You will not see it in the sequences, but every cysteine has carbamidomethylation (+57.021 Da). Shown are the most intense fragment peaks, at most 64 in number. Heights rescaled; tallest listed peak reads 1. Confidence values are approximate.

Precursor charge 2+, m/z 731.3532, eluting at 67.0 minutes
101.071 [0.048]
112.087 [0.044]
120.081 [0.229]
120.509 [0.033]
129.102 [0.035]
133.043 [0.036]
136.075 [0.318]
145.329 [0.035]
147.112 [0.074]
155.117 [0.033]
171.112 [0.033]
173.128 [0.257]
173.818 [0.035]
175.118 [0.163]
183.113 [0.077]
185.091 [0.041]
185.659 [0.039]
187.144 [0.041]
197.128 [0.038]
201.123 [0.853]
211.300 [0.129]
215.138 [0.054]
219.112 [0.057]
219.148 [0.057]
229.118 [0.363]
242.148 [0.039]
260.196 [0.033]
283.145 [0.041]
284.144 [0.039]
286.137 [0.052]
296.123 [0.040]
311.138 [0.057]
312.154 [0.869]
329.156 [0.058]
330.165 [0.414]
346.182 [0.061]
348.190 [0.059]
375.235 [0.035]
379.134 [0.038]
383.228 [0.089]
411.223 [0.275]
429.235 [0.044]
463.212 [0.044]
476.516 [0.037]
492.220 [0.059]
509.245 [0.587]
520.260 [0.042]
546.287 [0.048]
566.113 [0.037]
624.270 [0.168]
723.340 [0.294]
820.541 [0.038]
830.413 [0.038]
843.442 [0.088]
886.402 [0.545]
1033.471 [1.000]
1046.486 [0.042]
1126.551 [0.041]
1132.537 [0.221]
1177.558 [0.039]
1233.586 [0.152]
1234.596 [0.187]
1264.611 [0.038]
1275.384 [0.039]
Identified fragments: 175.118 = y1+ +R; 346.182 = y3+ +GN; 509.245 = y4+ +Y; 624.270 = y5+ +D; 723.340 = y6+ +V; 886.402 = y7+ +Y; 1033.471 = y8+ +F; 1132.537 = y9+ +V; 1233.586 = y10+ +T; 229.118 = b2+ +DI; 330.165 = b3+ +T; 429.235 = b4+ +V; 329.156 = y3-NH3+; 492.220 = y4-NH3+; 312.154 = b3-H2O+; 411.223 = b4-H2O+; 201.123 = a2+; 187.144 = internal-IT-CO; 197.128 = internal-IT-H2O; 215.138 = internal-IT; 283.145 = internal-FY-CO; 311.138 = internal-FY; 348.190 = internal-TVF; 112.087 = immonium R-NH3; 120.081 = immonium F; 136.075 = immonium Y; 1234.596 = y10+ iso1
Candidate: DITVFYVDYGNR
Match confidence: almost certain, 99%
Mods: none
Formula: C67H96N16O21
Share of listed intensity explained: 79%
Cleavages seen: 9 of 11
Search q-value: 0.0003
Measured neutral mass: 1460.692 Da
Stretches of unproven order: D1-I2, G10-N11

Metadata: Taxonomy: Actinia fragacea. Recorded for this sample: material: nematocysts; extract: SDT buffer protein extract, trypsin digest. The proteins were cleaved with trypsin. The experiment used Q Exactive HF as its mass spectrometer.